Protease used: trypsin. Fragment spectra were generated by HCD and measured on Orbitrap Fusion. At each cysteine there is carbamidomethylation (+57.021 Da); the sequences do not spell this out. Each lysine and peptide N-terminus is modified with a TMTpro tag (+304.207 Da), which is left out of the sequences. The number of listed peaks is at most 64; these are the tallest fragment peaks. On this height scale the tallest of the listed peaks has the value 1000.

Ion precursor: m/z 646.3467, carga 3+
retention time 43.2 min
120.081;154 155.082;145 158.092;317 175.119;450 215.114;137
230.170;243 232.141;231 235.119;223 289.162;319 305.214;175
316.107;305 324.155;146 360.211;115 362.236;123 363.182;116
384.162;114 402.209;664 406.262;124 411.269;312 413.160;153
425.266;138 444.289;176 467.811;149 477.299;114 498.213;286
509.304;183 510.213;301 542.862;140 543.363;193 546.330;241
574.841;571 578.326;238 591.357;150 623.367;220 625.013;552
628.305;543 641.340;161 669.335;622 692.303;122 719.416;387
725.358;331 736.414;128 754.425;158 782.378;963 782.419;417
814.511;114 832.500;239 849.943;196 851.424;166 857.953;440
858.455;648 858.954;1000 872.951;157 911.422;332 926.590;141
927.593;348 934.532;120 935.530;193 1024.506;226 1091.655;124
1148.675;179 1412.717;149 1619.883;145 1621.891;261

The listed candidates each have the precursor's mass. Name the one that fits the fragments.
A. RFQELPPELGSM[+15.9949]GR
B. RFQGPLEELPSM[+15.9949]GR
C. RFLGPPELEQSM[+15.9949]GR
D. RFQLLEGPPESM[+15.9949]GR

Answer: D
The counts of b and y ions that match are 3 for A, 3 for B, 3 for C and 10 for D.

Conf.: near certain
What each peak is: 175.119 is y1 | 232.141 is y2 | 692.303 is y6 | 425.266 is b4(2+) | 1091.655 is b6 | 546.330 is b6(2+) | 1148.675 is b7 | 574.841 is b7(2+) | 623.367 is b8(2+) | 736.414 is b10(2+) | 158.092 is y1-NH3 | 215.114 is y2-NH3 | 402.209 is y4-CH4SO | 628.305 is y6-CH4SO | 725.358 is y7-CH4SO | 782.378 is y8-CH4SO | 911.422 is y9-CH4SO | 1024.506 is y10-CH4SO | 1412.717 is y13-CH4SO | 591.357 is b2-NH3 | 719.416 is b3-NH3 | 360.211 is b3-NH3(2+) | 832.500 is b4-NH3 | 872.951 is b13-H2O(2+) | 625.013 is precursor-CH4SO(3+) | 324.155 is PPE internal | 120.081 is immonium F | 305.214 is intact tag